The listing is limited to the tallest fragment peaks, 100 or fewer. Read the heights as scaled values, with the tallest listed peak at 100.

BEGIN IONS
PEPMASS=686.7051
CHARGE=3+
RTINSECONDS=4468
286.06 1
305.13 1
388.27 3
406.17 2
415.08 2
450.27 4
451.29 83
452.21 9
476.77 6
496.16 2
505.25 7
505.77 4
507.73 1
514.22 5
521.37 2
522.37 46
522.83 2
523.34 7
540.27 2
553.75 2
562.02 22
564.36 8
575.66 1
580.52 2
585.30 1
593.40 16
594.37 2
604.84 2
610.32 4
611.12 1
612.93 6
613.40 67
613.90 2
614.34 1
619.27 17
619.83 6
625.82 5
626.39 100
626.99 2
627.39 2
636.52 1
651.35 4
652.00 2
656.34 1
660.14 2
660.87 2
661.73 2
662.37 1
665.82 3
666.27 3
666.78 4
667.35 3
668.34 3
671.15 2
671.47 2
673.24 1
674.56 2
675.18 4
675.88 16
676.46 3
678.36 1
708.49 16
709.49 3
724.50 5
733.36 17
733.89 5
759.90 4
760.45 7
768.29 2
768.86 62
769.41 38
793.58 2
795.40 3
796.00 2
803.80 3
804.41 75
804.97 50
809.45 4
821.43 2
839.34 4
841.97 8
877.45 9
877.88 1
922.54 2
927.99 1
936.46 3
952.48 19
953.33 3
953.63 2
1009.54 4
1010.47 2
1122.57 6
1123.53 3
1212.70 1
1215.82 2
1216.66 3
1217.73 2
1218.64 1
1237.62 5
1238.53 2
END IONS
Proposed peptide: (+304.21)-TTC(+57.02)GDIGLDLDAAK(+304.21) [0.99]
Modified residues: a TMTpro tag on the N-terminus, carbamidomethylation on C3 and a TMTpro tag on K14
Formula: C75[13C]14H150N18[15N]4O30S
Monoisotopic mass: 2057.0960 Da
Error: -1.2 ppm
Cleavages seen: 9 of 13
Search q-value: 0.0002
Source protein: Putative peptidyl-prolyl cis-trans isomerase B (PPIase B) (Rotamase B) (KY5_1295, A0A291Q471)
Position in protein: 112-125
Observed mass: 2057.093 Da
Fragment annotation: y1 451.29 | y2 522.37 | y3 593.40 | y4 708.49 | y6 936.46 | b5 839.34 | b6 952.48 | b7 1009.54 | b8 1122.57 | b8 2+ 562.02 | b9 1237.62 | b9 2+ 619.27 | b10 2+ 675.88 | b11 2+ 733.36 | b12 2+ 768.86 | b13 2+ 804.41 | b12-H2O 2+ 759.90 | y1 isotope 452.21 | y3 isotope 594.37 | y4 isotope 709.49 | b6 isotope 953.33 | b7 isotope 1010.47 | b8 isotope 1123.53 | b9 isotope 1238.53

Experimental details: Taxonomy: Streptomyces formicae. Recorded for this sample: material: whole-cell biomass; medium: SFM agar; time: 5 days growth. The proteins had been digested by trypsin. Fragmentation was carried out by CID, with Orbitrap Eclipse as the instrument. MS2 resolution: low (0.5 m/z tolerance).